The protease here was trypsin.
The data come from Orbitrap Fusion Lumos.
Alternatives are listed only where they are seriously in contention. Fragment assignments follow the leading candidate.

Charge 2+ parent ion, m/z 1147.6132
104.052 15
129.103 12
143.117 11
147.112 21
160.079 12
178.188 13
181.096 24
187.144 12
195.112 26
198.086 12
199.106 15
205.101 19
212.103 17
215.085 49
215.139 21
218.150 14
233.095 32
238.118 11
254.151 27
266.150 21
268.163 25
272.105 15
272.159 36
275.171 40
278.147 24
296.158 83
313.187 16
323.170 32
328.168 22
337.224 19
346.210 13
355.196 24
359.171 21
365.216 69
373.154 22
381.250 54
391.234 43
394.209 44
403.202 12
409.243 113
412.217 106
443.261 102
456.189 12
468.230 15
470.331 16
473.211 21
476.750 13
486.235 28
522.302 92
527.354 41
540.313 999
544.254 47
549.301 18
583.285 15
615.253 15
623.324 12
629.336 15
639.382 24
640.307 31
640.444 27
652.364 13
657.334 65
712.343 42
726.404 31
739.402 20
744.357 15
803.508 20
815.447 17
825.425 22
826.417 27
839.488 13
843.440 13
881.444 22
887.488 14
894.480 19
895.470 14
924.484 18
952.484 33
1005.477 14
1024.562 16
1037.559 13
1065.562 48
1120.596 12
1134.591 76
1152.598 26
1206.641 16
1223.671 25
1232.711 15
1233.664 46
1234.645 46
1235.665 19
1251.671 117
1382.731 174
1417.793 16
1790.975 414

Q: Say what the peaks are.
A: 147.11 [y1 +K] | 218.15 [y2 +A] | 275.17 [y3 +G] | 346.21 [y4 +A] | 443.26 [y5 +P] | 540.31 [y6 +P] | 639.38 [y7 +V] | 726.40 [y8 +S] | 839.49 [y9 +L] | 1024.56 [y11 +NA] | 1382.73 [y14 +PNF] | 1790.98 [y18] | 233.10 [b2 +MT] | 403.20 [b4 +LG] | 129.10 [y1-H2O] | 739.40 [y15-H2O(2+)] | 887.49 [y18-NH3(2+)] | 215.09 [b2-H2O] | 328.17 [b3-H2O] | 486.24 [b5-H2O] | 583.29 [b6-H2O] | 894.48 [b9-H2O] | 205.10 [a2] | 181.10 [internal TP-H2O] | 187.14 [internal TL-CO] | 195.11 [internal PP] | 199.11 [internal TP] | 212.10 [internal PN] | 215.14 [internal TL] | 254.15 [internal TLG-H2O] | 266.15 [internal PPA] | 272.16 [internal TLG] | 278.15 [internal TPP-H2O] | 296.16 [internal TPP] | 323.17 [internal PPAG] | 359.17 [internal PNF] | 365.22 [internal VPPA] | 394.21 [internal PPAGA] | 409.24 [internal PPTL] | 473.21 [internal PNFN] | 544.25 [internal PNFNA] | 657.33 [internal PNFNAL] | 104.05 [imm(M)]

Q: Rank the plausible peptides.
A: MTLGTPPTLPNFNALSVPPAGAK
ID confidence: 99%
Alternatives: none close